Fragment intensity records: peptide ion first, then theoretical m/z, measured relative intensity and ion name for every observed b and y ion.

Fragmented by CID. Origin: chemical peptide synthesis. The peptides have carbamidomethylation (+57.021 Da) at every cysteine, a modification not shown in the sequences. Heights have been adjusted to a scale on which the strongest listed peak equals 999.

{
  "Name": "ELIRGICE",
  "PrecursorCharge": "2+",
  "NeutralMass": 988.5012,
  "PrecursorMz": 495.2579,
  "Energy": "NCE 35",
  "peaks": {"148.060": [85, "y1"], "243.134": [49, "b2"], "308.091": [999, "y2"], "356.218": [24, "b3"], "374.195": [12, "y6^2+"], "421.175": [122, "y3"], "430.737": [12, "y7^2+"], "478.197": [110, "y4"], "512.319": [49, "b4"], "634.298": [171, "y5"], "682.425": [207, "b6"], "747.382": [110, "y6"], "842.455": [110, "b7"]}
}

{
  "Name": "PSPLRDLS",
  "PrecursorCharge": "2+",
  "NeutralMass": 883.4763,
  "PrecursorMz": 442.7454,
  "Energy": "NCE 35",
  "peaks": {"185.092": [290, "b2"], "219.134": [20, "y2"], "334.161": [100, "y3"], "350.703": [649, "y6^2+"], "390.224": [210, "b7^2+"], "394.219": [60, "y7^2+"], "490.262": [20, "y4"], "551.330": [10, "b5"], "603.346": [20, "y5"], "666.357": [30, "b6"], "700.399": [999, "y6"], "779.441": [20, "b7"], "787.431": [90, "y7"]}
}

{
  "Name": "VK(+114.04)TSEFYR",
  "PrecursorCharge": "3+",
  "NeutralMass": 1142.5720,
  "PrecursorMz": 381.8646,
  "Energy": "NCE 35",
  "peaks": {"169.595": [10, "y2^2+"], "171.610": [40, "b2^2+"], "175.119": [80, "y1"], "222.134": [20, "b3^2+"], "243.129": [500, "y3^2+"], "265.650": [30, "b4^2+"], "307.650": [150, "y4^2+"], "330.172": [639, "b5^2+"], "338.182": [589, "y2"], "342.214": [160, "b2"], "351.166": [60, "y5^2+"], "401.690": [170, "y6^2+"], "403.706": [210, "b6^2+"], "443.261": [90, "b3"], "485.251": [999, "y3"], "522.759": [70, "y7^2+"], "530.293": [100, "b4"], "614.293": [110, "y4"], "659.336": [270, "b5"], "701.325": [10, "y5"]}
}

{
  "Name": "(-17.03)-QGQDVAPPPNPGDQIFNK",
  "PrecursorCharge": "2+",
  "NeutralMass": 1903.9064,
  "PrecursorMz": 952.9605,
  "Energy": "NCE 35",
  "peaks": {"297.119": [40, "b3"], "408.224": [20, "y3"], "412.146": [180, "b4"], "511.215": [240, "b5"], "565.285": [30, "y10^2+"], "582.252": [360, "b6"], "613.812": [30, "y11^2+"], "649.367": [20, "y5"], "662.338": [539, "y12^2+"], "679.305": [30, "b7"], "697.857": [220, "y13^2+"], "747.391": [20, "y14^2+"], "764.394": [10, "y6"], "776.357": [10, "b8"], "804.904": [20, "y15^2+"], "821.415": [10, "y7"], "868.934": [20, "y16^2+"], "897.444": [10, "y17^2+"], "918.468": [120, "y8"], "987.453": [30, "b10"], "1129.564": [20, "y10"], "1226.616": [50, "y11"], "1256.554": [20, "b13"], "1323.669": [999, "y12"], "1394.706": [120, "y13"], "1497.697": [20, "b15"], "1644.765": [10, "b16"]}
}

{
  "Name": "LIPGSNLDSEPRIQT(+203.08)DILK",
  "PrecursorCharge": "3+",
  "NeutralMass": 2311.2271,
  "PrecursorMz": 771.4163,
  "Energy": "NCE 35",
  "peaks": {"643.869": [20, "y9^2+"], "696.878": [999, "b13^2+"], "1043.537": [390, "y17^2+"]}
}

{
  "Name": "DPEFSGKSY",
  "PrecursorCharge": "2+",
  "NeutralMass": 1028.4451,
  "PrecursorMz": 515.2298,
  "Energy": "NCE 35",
  "peaks": {"182.081": [200, "y1"], "213.087": [190, "b2"], "227.618": [30, "y4^2+"], "269.113": [250, "y2"], "271.134": [20, "y5^2+"], "342.130": [639, "b3"], "381.177": [10, "b7^2+"], "397.208": [60, "y3"], "409.190": [40, "y7^2+"], "424.693": [60, "b8^2+"], "454.230": [390, "y4"], "457.716": [380, "y8^2+"], "489.198": [480, "b4"], "541.262": [999, "y5"], "576.230": [250, "b5"], "633.251": [40, "b6"], "688.330": [779, "y6"], "761.346": [290, "b7"], "817.373": [200, "y7"], "848.378": [260, "b8"]}
}

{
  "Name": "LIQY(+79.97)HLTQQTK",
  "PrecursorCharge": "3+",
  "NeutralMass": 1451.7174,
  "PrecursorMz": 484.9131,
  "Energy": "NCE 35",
  "peaks": {"227.175": [160, "b2"], "355.234": [30, "b3"], "359.708": [10, "y6^2+"], "368.165": [10, "b5^2+"], "424.707": [20, "b6^2+"], "428.238": [30, "y7^2+"], "475.231": [180, "b7^2+"], "504.278": [10, "y4"], "549.753": [160, "y8^2+"], "598.264": [10, "b4"], "605.325": [929, "y5"], "613.782": [999, "y9^2+"], "670.324": [210, "y10^2+"], "718.409": [10, "y6"]}
}

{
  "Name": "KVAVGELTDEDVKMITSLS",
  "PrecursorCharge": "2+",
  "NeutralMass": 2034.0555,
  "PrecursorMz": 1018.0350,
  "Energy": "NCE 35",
  "peaks": {"398.276": [40, "b4"], "407.214": [20, "y4"], "455.298": [20, "b5"], "457.253": [20, "b9^2+"], "520.298": [20, "y5"], "561.789": [30, "y10^2+"], "579.288": [20, "b11^2+"], "584.340": [70, "b6"], "619.303": [10, "y11^2+"], "651.338": [60, "y6"], "669.826": [120, "y12^2+"], "692.870": [20, "b13^2+"], "697.424": [110, "b7"], "726.369": [30, "y13^2+"], "758.390": [110, "b14^2+"], "779.433": [140, "y7"], "790.890": [20, "y14^2+"], "798.472": [110, "b8"], "814.932": [280, "b15^2+"], "819.401": [20, "y15^2+"], "865.456": [170, "b16^2+"], "878.502": [180, "y8"], "904.453": [20, "y17^2+"], "908.972": [200, "b17^2+"], "913.499": [340, "b9"], "953.988": [60, "y18^2+"], "965.514": [999, "b18^2+"], "993.529": [60, "y9"], "1042.542": [90, "b10"], "1122.571": [130, "y10"], "1157.568": [220, "b11"], "1237.598": [50, "y11"], "1256.637": [450, "b12"], "1338.646": [80, "y12"], "1384.732": [130, "b13"], "1451.730": [60, "y13"], "1515.772": [50, "b14"], "1580.772": [20, "y14"], "1628.856": [90, "b15"], "1637.794": [60, "y15"], "1729.904": [10, "b16"], "1736.862": [30, "y16"], "1807.899": [30, "y17"]}
}